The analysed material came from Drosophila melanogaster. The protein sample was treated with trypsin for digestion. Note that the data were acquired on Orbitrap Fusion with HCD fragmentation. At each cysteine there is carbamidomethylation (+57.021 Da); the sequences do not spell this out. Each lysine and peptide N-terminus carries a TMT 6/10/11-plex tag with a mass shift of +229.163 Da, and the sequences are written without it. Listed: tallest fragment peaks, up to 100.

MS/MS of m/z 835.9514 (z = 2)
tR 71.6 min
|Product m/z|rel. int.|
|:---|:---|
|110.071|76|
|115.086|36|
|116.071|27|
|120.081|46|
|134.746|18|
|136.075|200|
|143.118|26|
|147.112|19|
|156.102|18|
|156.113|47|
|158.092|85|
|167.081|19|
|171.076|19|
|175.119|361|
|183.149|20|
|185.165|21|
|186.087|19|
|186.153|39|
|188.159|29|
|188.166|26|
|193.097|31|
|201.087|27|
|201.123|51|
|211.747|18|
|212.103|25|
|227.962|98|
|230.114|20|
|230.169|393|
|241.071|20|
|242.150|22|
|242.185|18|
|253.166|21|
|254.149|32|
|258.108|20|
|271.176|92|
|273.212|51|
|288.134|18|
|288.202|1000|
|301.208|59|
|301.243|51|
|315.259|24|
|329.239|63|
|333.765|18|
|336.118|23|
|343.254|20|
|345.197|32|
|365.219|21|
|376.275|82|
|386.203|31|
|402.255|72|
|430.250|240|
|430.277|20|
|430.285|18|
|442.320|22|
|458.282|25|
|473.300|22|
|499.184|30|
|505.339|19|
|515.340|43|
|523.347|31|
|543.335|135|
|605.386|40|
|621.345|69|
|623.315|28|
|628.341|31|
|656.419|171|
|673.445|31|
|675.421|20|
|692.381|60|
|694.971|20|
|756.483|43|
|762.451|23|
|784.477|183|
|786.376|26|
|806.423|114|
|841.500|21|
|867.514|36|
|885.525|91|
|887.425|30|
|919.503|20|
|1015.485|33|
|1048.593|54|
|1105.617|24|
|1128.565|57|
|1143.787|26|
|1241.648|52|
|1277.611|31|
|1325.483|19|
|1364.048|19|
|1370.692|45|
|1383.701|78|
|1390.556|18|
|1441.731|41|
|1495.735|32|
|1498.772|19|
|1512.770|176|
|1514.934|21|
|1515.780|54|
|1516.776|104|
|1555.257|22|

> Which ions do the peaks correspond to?
175.119 [y1 +R], 288.202 [y2 +I], 623.315 [y5 +GYD], 786.376 [y6 +Y], 887.425 [y7 +T], 1015.485 [y8 +Q], 1128.565 [y9 +L], 1241.648 [y10 +L], 1370.692 [y11 +E], 301.208 [b1 +A], 430.250 [b2 +E], 543.335 [b3 +L], 656.419 [b4 +L], 784.477 [b5 +Q], 885.525 [b6 +T], 1048.593 [b7 +Y], 1105.617 [b8 +G], 1383.701 [b10 +YD], 158.092 [y1-NH3], 271.176 [y2-NH3], 386.203 [y3-NH3], 867.514 [b6-H2O], 273.212 [a1], 402.255 [a2], 515.340 [a3], 756.483 [a5], 212.103 [int(QT-H2O)], 230.114 [int(QT)], 242.150 [int(LQ)], 336.118 [int(GYD)], 499.184 [int(YGYD)], 136.075 [imm Y], 230.169 [tag ion]

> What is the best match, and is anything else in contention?
AELLQTYGYDIR
Confidence: secure, 99%

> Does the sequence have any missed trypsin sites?
The peptide contains none.